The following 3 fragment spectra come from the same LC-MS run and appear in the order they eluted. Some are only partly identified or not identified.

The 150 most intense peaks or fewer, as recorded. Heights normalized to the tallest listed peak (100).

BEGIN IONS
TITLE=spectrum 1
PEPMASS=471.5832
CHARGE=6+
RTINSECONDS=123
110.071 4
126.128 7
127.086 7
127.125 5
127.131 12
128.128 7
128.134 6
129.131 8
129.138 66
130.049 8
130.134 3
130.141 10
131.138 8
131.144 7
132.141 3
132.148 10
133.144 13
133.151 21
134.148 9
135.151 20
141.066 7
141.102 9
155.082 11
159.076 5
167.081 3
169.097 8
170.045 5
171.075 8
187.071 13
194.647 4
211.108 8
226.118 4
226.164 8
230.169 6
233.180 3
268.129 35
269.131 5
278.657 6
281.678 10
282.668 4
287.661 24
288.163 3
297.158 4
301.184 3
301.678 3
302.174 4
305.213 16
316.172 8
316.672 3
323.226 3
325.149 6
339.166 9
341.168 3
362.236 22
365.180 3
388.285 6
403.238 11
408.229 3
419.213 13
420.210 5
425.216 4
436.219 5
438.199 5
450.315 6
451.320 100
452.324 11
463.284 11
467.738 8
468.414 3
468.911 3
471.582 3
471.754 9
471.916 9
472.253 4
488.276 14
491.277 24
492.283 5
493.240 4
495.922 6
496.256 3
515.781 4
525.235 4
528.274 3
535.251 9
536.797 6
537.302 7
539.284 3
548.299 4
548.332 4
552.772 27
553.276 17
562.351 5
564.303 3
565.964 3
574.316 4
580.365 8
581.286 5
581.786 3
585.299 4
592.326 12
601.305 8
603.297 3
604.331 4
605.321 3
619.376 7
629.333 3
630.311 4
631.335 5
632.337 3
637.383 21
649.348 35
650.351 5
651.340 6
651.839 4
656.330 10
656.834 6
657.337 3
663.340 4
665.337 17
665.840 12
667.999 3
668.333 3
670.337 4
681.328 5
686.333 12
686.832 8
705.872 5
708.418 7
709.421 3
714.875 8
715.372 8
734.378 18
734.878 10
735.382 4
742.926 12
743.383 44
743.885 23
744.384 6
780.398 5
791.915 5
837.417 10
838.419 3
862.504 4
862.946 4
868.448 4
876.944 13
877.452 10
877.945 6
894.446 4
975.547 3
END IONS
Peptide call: (tmtpro)-GETGPAGRP(ox)GEVGPP(ox)GPP(ox)GPAGEK(tmtpro)
Match confidence: more likely than not
Competing matches: none
Peak labels:
| m/z | ion |
|---|---|
| 451.32 | y1 |
| 129.14 | reporter |
| 743.38 | b13 2+ |
| 268.13 | internal-GPP(ox) |
| 649.35 | b4 |
| 491.28 | b2 |
| 743.89 | b13 2+ 13C |
| 362.24 | b1 |
| 637.38 | y3 |
| 133.15 | reporter |
| 135.15 | reporter |
| 734.38 | b13-H2O 2+ |
| 665.34 | b11 2+ |
| 305.21 | intact tag |
| 488.28 | y7 2+ |
| 187.07 | internal-GE |
| 876.94 | b16 2+ |
| 133.14 | reporter |
| 127.13 | reporter |
| 592.33 | b3 |
| 665.84 | b11 2+ 13C |
| 155.08 | internal-GP |
| 452.32 | y1 13C |
| 463.28 | a2 |
| 403.24 | y5 2+ |
| 130.14 | reporter |
| 734.88 | b13-H2O 2+ 13C |
| 877.45 | b16 2+ 13C |
| 132.15 | reporter |
| 281.68 | y2-H2O 2+ |
| 656.33 | b11-H2O 2+ |
| 339.17 | internal-P(ox)GPA |
| 535.25 | internal-PP(ox)GPP(ox)G |
| 471.75 | parent 6+ 13C |
| 141.10 | internal-PA-CO |
| 134.15 | reporter |
| 129.13 | reporter |
| 226.16 | y1 2+ |
| 580.37 | y2 |
| 211.11 | internal-PP(ox) |
| 131.14 | reporter |
| 714.88 | b12 2+ |
| 715.37 | b12 2+ 13C |
| 169.10 | internal-PA |
| 171.08 | internal-P(ox)G |
| 131.14 | reporter |
| 619.38 | y3-H2O |
| 537.30 | y8 2+ 13C |
| 141.07 | internal-TG-H2O |
| 708.42 | y4 |
| 127.09 | internal-GP-CO |
| 126.13 | reporter |
| 128.13 | reporter |
| 744.38 | b13 2+ 13C2 |
| 128.13 | reporter |
| 536.80 | y8 2+ |
| 325.15 | internal-GPP(ox)G |
| 656.83 | b11-H2O 2+ 13C |
| 269.13 | internal-GPP(ox) 13C |
| 562.35 | y2-H2O |
| 438.20 | internal-P(ox)GPP(ox)G |
| 159.08 | internal-TG |
| 631.34 | b4-H2O |
| 492.28 | b2 13C |
| 436.22 | internal-PP(ox)GPA |
| 650.35 | b4 13C |
| 127.13 | reporter |
| 791.92 | b14 2+ |
| 705.87 | b12-H2O 2+ |
| 493.24 | internal-PP(ox)GPAG |
| 574.32 | b3-H2O |
| 515.78 | b8 2+ |
| 862.50 | y6 |
| 735.38 | b13-H2O 2+ 13C2 |
| 226.12 | internal-GPA |
| 130.13 | reporter |
| 657.34 | b11-H2O 2+ 13C2 |
| 365.18 | internal-PP(ox)GP |
| 132.14 | reporter |
| 709.42 | y4 13C |
| 632.34 | b4-H2O 13C |
| 975.55 | y7 |
| 471.58 | parent 6+ |

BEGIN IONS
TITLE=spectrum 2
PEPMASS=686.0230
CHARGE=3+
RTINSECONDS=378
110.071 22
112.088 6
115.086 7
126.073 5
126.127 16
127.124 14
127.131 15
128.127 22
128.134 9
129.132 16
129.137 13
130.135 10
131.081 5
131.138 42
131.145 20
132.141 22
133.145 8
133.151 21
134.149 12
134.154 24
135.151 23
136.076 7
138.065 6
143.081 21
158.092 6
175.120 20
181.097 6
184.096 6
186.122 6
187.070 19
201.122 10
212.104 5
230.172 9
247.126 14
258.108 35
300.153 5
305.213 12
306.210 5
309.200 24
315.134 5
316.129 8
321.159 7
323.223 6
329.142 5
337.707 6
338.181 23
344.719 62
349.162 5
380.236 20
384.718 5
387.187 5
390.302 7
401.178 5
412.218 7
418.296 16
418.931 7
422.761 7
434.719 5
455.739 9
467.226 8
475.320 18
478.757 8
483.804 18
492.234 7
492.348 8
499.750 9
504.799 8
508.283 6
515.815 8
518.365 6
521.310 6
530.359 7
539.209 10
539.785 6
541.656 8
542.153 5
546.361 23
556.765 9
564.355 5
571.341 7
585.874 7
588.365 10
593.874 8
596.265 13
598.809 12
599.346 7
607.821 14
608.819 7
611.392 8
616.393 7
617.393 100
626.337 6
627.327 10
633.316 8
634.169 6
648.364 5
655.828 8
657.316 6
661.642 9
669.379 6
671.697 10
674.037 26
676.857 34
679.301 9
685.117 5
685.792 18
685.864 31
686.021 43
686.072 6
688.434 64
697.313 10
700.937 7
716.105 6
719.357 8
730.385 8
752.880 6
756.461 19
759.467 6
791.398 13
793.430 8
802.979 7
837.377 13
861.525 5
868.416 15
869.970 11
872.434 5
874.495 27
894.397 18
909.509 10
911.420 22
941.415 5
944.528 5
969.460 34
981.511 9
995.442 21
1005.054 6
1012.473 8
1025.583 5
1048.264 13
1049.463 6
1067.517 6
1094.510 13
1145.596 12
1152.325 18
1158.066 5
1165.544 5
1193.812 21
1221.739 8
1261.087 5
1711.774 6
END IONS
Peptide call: (tmtpro)-LGAAAADAVTGRTEEYR with an M+1 precursor
Match confidence: highly likely
Competing matches: none
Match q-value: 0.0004
Peak labels:
| m/z | ion |
|---|---|
| 617.39 | b4 |
| 688.43 | b5 |
| 131.14 | reporter |
| 258.11 | internal-AAD |
| 874.50 | b7 |
| 134.15 | reporter |
| 546.36 | b3 |
| 338.18 | y2 |
| 135.15 | reporter |
| 132.14 | reporter |
| 128.13 | reporter |
| 133.15 | reporter |
| 175.12 | y1 |
| 131.15 | reporter |
| 475.32 | b2 |
| 126.13 | reporter |
| 418.30 | b1 |
| 129.13 | reporter |
| 127.13 | reporter |
| 127.12 | reporter |
| 129.14 | reporter |
| 596.27 | y4 |
| 134.15 | reporter |
| 305.21 | intact tag |
| 697.31 | y5 |
| 130.14 | reporter |
| 679.30 | y5-H2O |
| 128.13 | reporter |
| 467.23 | y3 |
| 133.15 | reporter |
| 136.08 | Y immonium |
| 390.30 | a1 |
| 321.16 | y2-NH3 |
| 759.47 | b6 |
| 518.37 | a3 |
| 158.09 | y1-NH3 |
| 112.09 | R-NH3 immonium |
| 387.19 | internal-DAVT |
| 349.16 | y5 2+ |
| 329.14 | internal-AAAD |

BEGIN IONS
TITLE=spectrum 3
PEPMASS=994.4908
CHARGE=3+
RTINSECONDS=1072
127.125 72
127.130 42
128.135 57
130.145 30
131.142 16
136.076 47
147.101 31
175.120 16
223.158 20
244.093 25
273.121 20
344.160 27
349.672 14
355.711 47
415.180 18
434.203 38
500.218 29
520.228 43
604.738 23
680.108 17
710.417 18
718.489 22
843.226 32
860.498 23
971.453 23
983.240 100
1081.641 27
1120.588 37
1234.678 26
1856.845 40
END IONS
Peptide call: (tmtpro)-LVDVEEMNYMAAEGEGEVC(cam)VK(tmtpro) with an M+1 precursor
Match confidence: less likely
Competing matches: none
Peak labels:
| m/z | ion |
|---|---|
| 127.13 | reporter |
| 128.14 | reporter |
| 355.71 | y3 2+ |
| 136.08 | Y immonium |
| 127.13 | reporter |
| 1856.85 | b14 |
| 1120.59 | b7 |
| 130.15 | reporter |
| 244.09 | internal-GEG |
| 860.50 | b5 |
| 415.18 | internal-EGEV |
| 710.42 | y3 |
| 131.14 | reporter |

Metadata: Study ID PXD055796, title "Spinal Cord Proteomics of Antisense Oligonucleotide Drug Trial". The sample material stems from Homo sapiens. Digested with trypsin. Peptides were fragmented with HCD and the spectra were recorded on Orbitrap Astral.